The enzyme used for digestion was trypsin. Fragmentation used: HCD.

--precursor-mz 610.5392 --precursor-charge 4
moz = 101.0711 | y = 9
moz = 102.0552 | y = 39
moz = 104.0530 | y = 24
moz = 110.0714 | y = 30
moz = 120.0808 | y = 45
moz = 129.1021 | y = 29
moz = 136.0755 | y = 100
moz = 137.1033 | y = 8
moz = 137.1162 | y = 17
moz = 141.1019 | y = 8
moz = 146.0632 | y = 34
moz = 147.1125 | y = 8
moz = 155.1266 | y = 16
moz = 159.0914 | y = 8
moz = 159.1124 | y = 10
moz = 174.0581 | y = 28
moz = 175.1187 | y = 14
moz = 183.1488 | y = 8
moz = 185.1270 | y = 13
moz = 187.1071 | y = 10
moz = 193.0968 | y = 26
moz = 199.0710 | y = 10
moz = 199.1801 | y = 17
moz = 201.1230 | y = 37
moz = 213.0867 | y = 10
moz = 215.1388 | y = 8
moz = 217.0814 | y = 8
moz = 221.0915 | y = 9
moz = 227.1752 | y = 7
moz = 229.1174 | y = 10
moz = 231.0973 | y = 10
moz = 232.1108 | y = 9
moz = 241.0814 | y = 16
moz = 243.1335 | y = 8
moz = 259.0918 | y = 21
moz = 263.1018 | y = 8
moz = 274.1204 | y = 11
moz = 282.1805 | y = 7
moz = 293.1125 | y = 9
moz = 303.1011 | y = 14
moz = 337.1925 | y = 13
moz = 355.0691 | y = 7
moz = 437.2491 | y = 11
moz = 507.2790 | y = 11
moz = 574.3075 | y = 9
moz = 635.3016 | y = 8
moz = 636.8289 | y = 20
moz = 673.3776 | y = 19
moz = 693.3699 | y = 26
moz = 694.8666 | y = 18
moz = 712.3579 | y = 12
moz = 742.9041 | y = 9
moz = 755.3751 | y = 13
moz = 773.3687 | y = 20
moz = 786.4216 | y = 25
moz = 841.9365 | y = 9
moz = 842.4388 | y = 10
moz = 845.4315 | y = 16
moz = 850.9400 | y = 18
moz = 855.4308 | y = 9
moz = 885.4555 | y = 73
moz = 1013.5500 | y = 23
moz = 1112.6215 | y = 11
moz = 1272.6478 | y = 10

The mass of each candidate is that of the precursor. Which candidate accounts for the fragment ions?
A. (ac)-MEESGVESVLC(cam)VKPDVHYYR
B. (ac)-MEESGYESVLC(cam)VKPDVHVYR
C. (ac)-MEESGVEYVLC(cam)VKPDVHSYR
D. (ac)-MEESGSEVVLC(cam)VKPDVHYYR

(B)

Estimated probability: 99%
Fragment ions: immonium E (102.0552), immonium M (104.0530), immonium H (110.0714), immonium Y (136.0755), a1 (146.0632), internal SV-28 (159.1124), b1 (174.0581), y1 (175.1187), internal SV (187.1071), internal GY-28 (193.0968), internal ES-18 (199.0710), internal PD (213.0867), internal ES (217.0814), internal GY (221.0915), internal EE-28 (231.0973), internal EE-18 (241.0814), internal EE (259.0918), internal LC(cam) (274.1204), internal YE (293.1125), b2 (303.1011), y5^2+ (337.1925), y3 (437.2491), y8^2+ (507.2790), y4 (574.3075), y10^2+ (636.8289), y5 (673.3776), y11^2+ (693.3699), y12^2+ (742.9041), y13^2+ (786.4216), y14-18^2+ (841.9365), y14-18^2+ M+1 (842.4388), y14^2+ (850.9400), y7 (885.4555), y8 (1013.5500), y9 (1112.6215), y10 (1272.6478)